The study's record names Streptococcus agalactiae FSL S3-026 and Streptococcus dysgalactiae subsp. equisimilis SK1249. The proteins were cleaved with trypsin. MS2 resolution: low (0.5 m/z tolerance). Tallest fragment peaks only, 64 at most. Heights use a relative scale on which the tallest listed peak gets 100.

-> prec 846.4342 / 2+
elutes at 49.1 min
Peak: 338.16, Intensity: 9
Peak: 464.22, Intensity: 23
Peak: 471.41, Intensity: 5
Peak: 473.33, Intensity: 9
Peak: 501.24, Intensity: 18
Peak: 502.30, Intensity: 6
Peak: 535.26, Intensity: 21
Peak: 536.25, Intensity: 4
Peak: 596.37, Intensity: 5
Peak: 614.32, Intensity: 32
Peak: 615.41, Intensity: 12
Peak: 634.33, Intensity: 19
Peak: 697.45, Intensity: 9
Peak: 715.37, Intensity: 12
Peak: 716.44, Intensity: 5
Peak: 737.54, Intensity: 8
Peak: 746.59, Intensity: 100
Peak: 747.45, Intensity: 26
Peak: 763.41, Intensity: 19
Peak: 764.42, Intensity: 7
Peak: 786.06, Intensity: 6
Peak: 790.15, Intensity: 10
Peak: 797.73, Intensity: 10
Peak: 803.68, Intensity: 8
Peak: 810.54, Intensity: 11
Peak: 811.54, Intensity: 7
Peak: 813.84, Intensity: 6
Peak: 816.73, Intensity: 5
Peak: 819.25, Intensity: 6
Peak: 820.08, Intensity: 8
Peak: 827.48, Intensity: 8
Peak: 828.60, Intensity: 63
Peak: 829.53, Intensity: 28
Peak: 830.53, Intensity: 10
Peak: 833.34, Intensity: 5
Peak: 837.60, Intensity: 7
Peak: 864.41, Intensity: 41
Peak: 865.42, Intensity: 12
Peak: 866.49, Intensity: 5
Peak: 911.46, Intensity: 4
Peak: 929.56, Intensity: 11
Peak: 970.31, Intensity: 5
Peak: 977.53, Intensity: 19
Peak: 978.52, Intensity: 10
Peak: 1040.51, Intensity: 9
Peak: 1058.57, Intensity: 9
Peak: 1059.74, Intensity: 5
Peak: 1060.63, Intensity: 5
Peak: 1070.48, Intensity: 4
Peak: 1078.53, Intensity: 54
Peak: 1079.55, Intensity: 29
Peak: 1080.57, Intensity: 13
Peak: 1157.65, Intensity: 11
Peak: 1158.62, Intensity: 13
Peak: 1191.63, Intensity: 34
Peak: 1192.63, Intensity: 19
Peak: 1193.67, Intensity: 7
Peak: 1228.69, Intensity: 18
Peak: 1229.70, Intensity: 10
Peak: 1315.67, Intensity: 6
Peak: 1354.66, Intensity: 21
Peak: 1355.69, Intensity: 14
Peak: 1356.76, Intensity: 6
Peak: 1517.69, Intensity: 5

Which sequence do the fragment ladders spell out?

Since the precursor at m/z 846.4342 has charge 2+, its neutral mass is 1690.854 Da.

With water plus a proton (19.018) as the starting point, the y ladder from the C-terminus reads:
y? 464.22: +445.20 = an unresolved gap
y? 535.26: +71.04 = A
y? 634.33: +99.07 = V
y? 763.41: +129.08 = E
y? 864.41: +101.00 = T
y? 977.53: +113.12 = L/I
y? 1078.53: +101.00 = T
y? 1191.63: +113.10 = L/I
y? 1354.66: +163.03 = Y
The last y ion falls 337.20 short of MH+, which corresponds to an unresolved gap

b series, N-terminal residue first, counted from a proton (1.007):
b? 338.16: +337.15 = an unresolved gap
b? 501.24: +163.08 = Y
b? 614.32: +113.08 = L/I
b? 715.37: +101.05 = T
b? 828.60: +113.23 = L/I
b? 929.56: +100.96 = T
b? 1058.57: +129.01 = E
b? 1157.65: +99.08 = V
b? 1228.69: +71.04 = A
b? 1315.67: +86.98 = S
b? 1517.69: +202.02 = perhaps A + M, or C + V, or D + S, or T + T (order unknown)
Gap from the last b ion to MH+ - H2O: 156.16 = R

So far the sequence reads [337.15 Da]YLTLTEVAS[202.02 Da]R, with masses in place of the unread parts. L stands for leucine or isoleucine, which have the same mass.

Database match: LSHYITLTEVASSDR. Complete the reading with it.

- LSH: calculated 337.175, observed 337.15
- SD: calculated 202.059, observed 202.02
Peptide mass: 1690.853 Da (calculated).

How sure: 0.99
Assigned peaks:
b3 338.16
y4 464.22
a4 473.33
b4 501.24
b4+i 502.30
y5 535.26
y5+i 536.25
b5-18 596.37
b5 614.32
b5+i 615.41
y6 634.33
b6-18 697.45
b6 715.37
b6+i 716.44
y13-18(2+) 737.54
y13(2+) 746.59
y7 763.41
y7+i 764.42
y14(2+) 790.15
b7-18 810.54
b7-18+i 811.54
b7 828.60
b7+i 829.53
parent-18(2+) 837.60
y8 864.41
y8+i 865.42
b8-18 911.46
b8 929.56
y9 977.53
y9+i 978.52
b9-18 1040.51
b9 1058.57
b9+i 1059.74
y10 1078.53
y10+i 1079.55
b10 1157.65
y11 1191.63
y11+i 1192.63
b11 1228.69
b11+i 1229.70
b12 1315.67
y12 1354.66
y12+i 1355.69
b14 1517.69